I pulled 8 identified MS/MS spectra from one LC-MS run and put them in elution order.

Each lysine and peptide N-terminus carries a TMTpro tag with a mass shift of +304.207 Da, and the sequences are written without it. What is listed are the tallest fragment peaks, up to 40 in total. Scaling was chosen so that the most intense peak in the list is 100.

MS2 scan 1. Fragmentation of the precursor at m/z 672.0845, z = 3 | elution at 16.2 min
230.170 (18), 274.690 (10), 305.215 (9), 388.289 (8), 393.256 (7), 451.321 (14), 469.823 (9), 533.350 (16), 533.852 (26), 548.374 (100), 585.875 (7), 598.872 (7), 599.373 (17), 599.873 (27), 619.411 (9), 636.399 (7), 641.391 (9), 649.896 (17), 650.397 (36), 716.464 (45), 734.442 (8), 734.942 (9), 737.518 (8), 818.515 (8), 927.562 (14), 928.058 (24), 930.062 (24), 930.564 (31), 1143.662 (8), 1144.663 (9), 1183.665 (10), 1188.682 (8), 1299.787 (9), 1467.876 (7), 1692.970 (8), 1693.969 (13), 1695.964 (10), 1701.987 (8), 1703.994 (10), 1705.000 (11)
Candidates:
1. KVTQMTPAPK isolated at M+1 (99%)
Share of listed intensity explained: 41%
Protein match: Large ribosomal subunit protein eL36B (RPL36B, O14455)
Explained peaks:
274.690  y2²⁺
305.215  whole tag
451.321  y1
533.350  b4²⁺
533.852  b4²⁺ isotope
548.374  y2
598.872  b5²⁺
599.373  b5²⁺ isotope
619.411  y3
716.464  y4
737.518  b1

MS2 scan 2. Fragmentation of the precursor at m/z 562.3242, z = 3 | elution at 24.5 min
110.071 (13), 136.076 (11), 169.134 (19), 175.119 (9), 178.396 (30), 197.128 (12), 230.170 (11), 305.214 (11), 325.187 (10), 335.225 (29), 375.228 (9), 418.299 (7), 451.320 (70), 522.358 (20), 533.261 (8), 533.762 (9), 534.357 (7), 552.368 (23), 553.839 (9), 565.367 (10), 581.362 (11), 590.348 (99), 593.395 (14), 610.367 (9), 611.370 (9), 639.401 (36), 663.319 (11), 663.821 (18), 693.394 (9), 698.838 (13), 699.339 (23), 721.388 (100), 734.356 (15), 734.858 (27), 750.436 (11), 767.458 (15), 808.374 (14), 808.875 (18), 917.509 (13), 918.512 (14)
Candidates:
1. GLDMPVQSTK isolated at M+1 (98%)
Share of listed intensity explained: 57%
Protein match: Large ribosomal subunit protein mL58 (MRPL20, P22354)
Explained peaks:
169.134  int. PV-CO
197.128  int. PV
305.214  whole tag
325.187  int. PVQ
375.228  y4-H2O²⁺
451.320  y1
534.357  y2-H2O
552.368  y2
590.348  b3
639.401  y3
693.394  a4
721.388  b4
750.436  y4-NH3
767.458  y4
917.509  b6
918.512  b6 isotope

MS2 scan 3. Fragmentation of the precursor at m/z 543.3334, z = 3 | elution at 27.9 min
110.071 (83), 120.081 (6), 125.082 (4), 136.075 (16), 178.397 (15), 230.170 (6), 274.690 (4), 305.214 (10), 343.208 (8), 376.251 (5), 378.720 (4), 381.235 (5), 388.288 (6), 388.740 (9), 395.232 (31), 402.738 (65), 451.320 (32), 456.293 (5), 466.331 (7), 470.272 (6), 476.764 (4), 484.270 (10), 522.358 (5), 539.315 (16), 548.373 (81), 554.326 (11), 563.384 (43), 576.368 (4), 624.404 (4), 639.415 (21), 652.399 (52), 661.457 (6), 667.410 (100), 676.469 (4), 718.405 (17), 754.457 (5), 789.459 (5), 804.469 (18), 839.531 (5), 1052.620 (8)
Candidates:
1. ATVLN[Deamidated]YLPK (98%)
Share of listed intensity explained: 22%
Protein match: Alpha-2-macroglobulin (A2M, Q7SIH1)
Explained peaks:
136.075  imm(Y)
274.690  y2²⁺
305.214  whole tag
376.251  b1
451.320  y1
470.272  y5²⁺
548.373  y2
576.368  b3
661.457  y3

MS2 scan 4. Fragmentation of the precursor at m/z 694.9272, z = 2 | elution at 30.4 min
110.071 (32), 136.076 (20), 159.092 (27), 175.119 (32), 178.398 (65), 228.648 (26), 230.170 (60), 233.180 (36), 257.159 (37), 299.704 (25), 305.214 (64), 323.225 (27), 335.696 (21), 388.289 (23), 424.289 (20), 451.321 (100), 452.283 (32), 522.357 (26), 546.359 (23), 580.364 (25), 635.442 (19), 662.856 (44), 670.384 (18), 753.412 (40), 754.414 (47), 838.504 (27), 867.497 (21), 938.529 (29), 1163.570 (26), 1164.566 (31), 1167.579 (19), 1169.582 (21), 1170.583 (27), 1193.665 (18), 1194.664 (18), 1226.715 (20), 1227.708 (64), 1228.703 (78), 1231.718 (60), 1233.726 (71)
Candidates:
1. FVSDIAK isolated at M+1 (95%)
Share of listed intensity explained: 25%
Protein match: SAGA complex/transcription factor TFIID complex subunit TAF10 (TAF10, Q12030)
Explained peaks:
305.214  whole tag
424.289  a1
451.321  y1
452.283  b1
522.357  y2
635.442  y3
753.412  b4
754.414  b4 isotope

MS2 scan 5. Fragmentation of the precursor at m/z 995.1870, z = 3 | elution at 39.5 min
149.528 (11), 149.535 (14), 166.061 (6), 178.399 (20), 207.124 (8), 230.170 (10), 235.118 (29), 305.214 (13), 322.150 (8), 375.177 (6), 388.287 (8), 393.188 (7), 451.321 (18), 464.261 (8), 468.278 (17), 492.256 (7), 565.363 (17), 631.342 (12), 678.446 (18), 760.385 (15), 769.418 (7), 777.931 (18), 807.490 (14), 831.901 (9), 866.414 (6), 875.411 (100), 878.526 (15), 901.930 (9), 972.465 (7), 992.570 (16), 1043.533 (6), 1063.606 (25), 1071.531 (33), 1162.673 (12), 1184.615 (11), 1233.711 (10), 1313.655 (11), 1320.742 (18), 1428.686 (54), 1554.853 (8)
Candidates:
1. YYEDPVLEDPHSAVANAELNK isolated at M+1 (99%)
Share of listed intensity explained: 87%
Protein match: Uncharacterized protein YER034W (YER034W, P40022)
Explained peaks:
207.124  int. PH-CO
235.118  int. PH
305.214  whole tag
322.150  int. PHS
393.188  int. PHSA
451.321  y1
468.278  b1
492.256  int. PHSAV
565.363  y2
631.342  b2
678.446  y3
760.385  b3
769.418  y12-NH3²⁺
777.931  y12²⁺
807.490  y4
831.901  b11²⁺
866.414  b12-H2O²⁺
875.411  b4
878.526  y5
901.930  b13-H2O²⁺
972.465  b5
992.570  y6
1043.533  a6
1063.606  y7
1071.531  b6
1162.673  y8
1184.615  b7
1233.711  y9
1313.655  b8
1320.742  y10
1428.686  b9
1554.853  y12

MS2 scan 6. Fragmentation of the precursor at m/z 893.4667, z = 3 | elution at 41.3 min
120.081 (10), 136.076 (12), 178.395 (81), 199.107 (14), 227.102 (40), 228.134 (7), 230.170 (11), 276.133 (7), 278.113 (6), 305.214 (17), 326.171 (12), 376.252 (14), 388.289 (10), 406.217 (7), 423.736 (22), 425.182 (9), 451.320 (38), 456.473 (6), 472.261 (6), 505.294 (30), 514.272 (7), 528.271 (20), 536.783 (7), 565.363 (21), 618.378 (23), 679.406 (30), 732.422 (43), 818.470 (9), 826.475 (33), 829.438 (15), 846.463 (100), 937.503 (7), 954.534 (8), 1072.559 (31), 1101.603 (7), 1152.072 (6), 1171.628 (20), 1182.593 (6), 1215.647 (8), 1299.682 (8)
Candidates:
1. AEINNPEVQYNFQFNNK isolated at M+1 (99%)
Share of listed intensity explained: 75%
Protein match: Large ribosomal subunit protein mL38 (MRPL35, Q06678)
Explained peaks:
120.081  imm(F)
136.076  imm(Y)
199.107  int. PE-CO
227.102  int. PE
228.134  int. IN
276.133  int. FQ
278.113  int. YN
305.214  whole tag
326.171  int. PEV
376.252  b1
425.182  int. YNF
451.320  y1
505.294  b2
565.363  y2
618.378  b3
679.406  y3
732.422  b4
818.470  a5
826.475  y4
829.438  b5-NH3
846.463  b5
937.503  y5-NH3
954.534  y5
1072.559  b7
1101.603  y6
1171.628  b8
1215.647  y7
1299.682  b9

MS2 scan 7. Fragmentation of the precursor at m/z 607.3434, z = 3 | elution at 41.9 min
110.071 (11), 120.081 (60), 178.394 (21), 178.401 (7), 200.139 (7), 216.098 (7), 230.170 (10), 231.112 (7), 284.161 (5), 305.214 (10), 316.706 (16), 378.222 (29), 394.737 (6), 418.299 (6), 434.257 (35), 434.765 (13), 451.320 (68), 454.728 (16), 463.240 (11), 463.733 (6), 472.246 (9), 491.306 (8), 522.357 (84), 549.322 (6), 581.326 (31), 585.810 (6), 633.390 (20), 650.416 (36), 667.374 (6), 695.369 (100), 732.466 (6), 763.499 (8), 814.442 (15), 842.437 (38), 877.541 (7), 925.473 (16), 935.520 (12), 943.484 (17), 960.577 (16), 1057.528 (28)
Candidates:
1. EFNFTNLQAK (99%)
Share of listed intensity explained: 74%
Protein match: Nucleoporin NUP60 (NUP60, P39705)
Explained peaks:
120.081  imm(F)
216.098  int. TN
305.214  whole tag
434.257  b1
451.320  y1
522.357  y2
581.326  b2
633.390  y3-NH3
650.416  y3
667.374  a3
695.369  b3
763.499  y4
814.442  a4
842.437  b4
877.541  y5
925.473  b5-H2O
943.484  b5
960.577  y6-H2O
1057.528  b6

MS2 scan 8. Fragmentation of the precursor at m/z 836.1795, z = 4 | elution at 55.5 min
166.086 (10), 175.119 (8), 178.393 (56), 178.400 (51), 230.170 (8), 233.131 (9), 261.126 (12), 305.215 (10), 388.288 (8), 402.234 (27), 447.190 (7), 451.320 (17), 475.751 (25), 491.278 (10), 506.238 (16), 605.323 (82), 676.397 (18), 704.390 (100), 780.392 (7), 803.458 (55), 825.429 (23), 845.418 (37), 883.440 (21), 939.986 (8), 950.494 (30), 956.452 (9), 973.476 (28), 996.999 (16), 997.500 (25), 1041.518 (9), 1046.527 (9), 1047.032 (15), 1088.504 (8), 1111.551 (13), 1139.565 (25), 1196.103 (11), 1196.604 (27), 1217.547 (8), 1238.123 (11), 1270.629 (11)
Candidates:
1. GENVVM[Oxidation]LGEVDIDKEDQPLEAMER isolated at M+1 (99%)
Share of listed intensity explained: 68%
Protein match: LSM1-LSM7 complex subunit LSM1 (LSM1, P47017)
Explained peaks:
175.119  y1
233.131  int. M[Oxidation]L-CO
261.126  int. M[Oxidation]L
305.215  whole tag
447.190  int. M[Oxidation]LGE
491.278  b2
506.238  y4
605.323  b3
676.397  a4
704.390  b4
803.458  b5
825.429  y11²⁺
845.418  y7
950.494  b6
956.452  y8-NH3
973.476  y8
996.999  y14²⁺
997.500  y14²⁺ isotope
1046.527  y15²⁺
1047.032  y15²⁺ isotope
1088.504  y9
1139.565  y17²⁺
1196.103  y18²⁺
1196.604  y18²⁺ isotope
1217.547  y10

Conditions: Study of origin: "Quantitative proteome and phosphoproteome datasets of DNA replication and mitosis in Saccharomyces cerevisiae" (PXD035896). The sample comes from Saccharomyces cerevisiae. Recorded for this sample: strain: W303; material: cells; genotype: wild type; medium: YEPD (yeast extract, peptone, glucose); method: TMT isobaric labelling. The protease here was trypsin. Peptide fragmentation: HCD.